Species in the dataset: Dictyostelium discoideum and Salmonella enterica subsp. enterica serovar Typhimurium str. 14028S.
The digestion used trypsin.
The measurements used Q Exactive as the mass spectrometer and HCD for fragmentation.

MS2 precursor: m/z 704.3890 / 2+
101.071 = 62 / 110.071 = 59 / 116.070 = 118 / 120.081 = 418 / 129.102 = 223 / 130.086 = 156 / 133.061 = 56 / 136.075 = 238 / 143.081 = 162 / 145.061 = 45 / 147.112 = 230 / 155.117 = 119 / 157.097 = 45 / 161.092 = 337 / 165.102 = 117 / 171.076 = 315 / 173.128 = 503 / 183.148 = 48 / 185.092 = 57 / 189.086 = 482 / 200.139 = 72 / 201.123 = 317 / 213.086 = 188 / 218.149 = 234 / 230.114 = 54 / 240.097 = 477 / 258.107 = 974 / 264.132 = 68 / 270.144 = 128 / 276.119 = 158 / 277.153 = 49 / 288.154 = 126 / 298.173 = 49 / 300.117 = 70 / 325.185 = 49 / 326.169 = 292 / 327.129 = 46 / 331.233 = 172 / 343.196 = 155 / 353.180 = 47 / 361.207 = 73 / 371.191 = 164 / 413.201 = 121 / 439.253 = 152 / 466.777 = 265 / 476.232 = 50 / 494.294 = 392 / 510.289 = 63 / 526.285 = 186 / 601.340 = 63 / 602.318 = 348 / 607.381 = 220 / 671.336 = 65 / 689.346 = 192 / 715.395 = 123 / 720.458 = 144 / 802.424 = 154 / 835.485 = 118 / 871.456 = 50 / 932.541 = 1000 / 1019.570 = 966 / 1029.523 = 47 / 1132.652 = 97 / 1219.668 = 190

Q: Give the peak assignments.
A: 129.102 = y1-H2O+; 130.086 = y1-NH3+; 136.075 = immonium Y; 147.112 = y1+; 157.097 = internal SP-CO; 161.092 = a2+; 171.076 = b2-H2O+; 185.092 = internal SP; 189.086 = b2+; 200.139 = y2-H2O+; 201.123 = y2-NH3+; 213.086 = internal PD; 218.149 = y2+; 258.107 = b3-H2O+; 270.144 = internal SSI-H2O; 276.119 = b3+; 277.153 = internal LY; 288.154 = internal SSI; 298.173 = internal ISP; 300.117 = internal SPD; 326.169 = internal PDI; 331.233 = y3+; 371.191 = b4-H2O+; 413.201 = internal ISPD; 439.253 = internal PDIL; 466.777 = y8++; 476.232 = b5+; 494.294 = y4+; 510.289 = y9++; 601.340 = y11-H2O++; 602.318 = internal PDILY; 607.381 = y5+; 715.395 = internal PDILYI; 720.458 = y6+; 835.485 = y7+; 932.541 = y8+; 1019.570 = y9+; 1132.652 = y10+

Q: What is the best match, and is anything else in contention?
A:
#1 TSSISPDILYIAK (confidence 99%)